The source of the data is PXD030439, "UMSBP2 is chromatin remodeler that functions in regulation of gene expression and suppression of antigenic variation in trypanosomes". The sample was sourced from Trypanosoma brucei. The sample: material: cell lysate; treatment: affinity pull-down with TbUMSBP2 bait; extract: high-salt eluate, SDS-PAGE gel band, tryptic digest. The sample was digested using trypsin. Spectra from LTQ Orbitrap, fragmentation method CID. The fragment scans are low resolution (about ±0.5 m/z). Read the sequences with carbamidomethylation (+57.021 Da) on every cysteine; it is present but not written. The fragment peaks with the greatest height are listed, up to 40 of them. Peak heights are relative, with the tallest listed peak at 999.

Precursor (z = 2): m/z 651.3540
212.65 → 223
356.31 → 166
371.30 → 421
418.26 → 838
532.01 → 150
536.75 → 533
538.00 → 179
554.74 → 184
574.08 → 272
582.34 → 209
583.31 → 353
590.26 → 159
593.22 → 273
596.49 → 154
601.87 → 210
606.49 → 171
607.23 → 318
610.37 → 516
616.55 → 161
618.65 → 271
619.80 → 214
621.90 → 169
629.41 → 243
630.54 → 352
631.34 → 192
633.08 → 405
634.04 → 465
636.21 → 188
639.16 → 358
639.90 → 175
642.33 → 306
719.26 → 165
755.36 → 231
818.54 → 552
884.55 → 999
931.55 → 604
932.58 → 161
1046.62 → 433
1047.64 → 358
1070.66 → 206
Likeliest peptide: VRDISLAEWGR (very strong)
Monoisotopic mass: 1300.6888 Da; Mass error: +3.6 ppm; Bonds covered: 6 of 10; Source protein: Adenosylhomocysteinase (Tb11.01.1350, Q383X0)
Annotated peaks: b8+ 884.55; y3+ 418.26; y8+ 931.55; y7+ 818.54; y9+ 1046.62; b3+ 371.30; y9+ iso1 1047.64; prec-H2O++ 642.33; y10++ 601.87; b9+ 1070.66; y8+ iso1 932.58